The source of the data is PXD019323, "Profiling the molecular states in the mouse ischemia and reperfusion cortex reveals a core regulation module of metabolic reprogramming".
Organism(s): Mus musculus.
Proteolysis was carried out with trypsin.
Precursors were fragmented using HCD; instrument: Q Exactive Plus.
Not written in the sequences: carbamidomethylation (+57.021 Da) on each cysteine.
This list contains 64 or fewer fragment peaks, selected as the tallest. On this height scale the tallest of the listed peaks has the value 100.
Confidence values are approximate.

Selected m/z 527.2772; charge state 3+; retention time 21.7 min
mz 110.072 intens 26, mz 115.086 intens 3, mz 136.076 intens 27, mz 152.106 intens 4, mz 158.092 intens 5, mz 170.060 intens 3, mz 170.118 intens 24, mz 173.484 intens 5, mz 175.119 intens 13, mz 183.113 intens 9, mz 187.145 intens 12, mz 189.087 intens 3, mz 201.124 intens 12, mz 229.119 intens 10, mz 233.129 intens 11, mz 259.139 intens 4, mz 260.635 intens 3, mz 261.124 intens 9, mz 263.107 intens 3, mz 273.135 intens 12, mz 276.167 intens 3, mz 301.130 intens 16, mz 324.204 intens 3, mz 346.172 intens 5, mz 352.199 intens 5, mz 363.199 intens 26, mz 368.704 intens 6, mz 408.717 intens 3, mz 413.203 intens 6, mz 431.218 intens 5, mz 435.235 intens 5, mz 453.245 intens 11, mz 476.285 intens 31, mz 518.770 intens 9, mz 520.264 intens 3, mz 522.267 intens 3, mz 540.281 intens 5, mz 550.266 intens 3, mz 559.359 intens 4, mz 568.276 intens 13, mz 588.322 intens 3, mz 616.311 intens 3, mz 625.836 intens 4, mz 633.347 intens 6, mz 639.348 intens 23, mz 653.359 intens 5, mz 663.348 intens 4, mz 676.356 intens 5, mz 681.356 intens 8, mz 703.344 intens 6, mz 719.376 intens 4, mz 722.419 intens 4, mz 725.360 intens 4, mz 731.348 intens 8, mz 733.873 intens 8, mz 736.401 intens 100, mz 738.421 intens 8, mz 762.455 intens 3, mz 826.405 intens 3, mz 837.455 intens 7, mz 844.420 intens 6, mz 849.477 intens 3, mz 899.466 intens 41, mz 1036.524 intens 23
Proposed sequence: LDTK(hib)HYPYISTR [0.90]
Modifications: hydroxyisobutyrylation on K4
Monoisotopic mass: 1578.8042 Da
Error: +3.5 ppm
Intensity explained: 79%
Species: Mus musculus
Stretches of unproven order: none
Matched peaks: 110.07 [immonium H], 136.08 [immonium Y], 158.09 [y1-NH3], 175.12 [y1], 189.09 [internal ST], 201.12 [a2], 229.12 [b2], 233.13 [internal YP-CO], 259.14 [y2-NH3], 261.12 [internal YP], 273.14 [internal HY-CO], 276.17 [y2], 301.13 [internal HY], 324.20 [internal K(hib)H-CO], 346.17 [y3-NH3], 352.20 [internal K(hib)H], 363.20 [y3], 368.70 [y6++], 413.20 [internal DTK(hib)-H2O], 431.22 [internal DTK(hib)], 435.24 [internal TK(hib)H-H2O], 453.25 [internal TK(hib)H], 476.29 [y4], 518.77 [y8++], 568.28 [internal DTK(hib)H], 616.31 [internal TK(hib)HY], 625.84 [y9++], 639.35 [y5], 653.36 [a5], 663.35 [b5-H2O], 676.36 [y10++], 681.36 [b5], 719.38 [y6-NH3], 725.36 [y11-NH3++], 733.87 [y11++], 736.40 [y6], 826.41 [b6-H2O], 844.42 [b6], 899.47 [y7], 1036.52 [y8]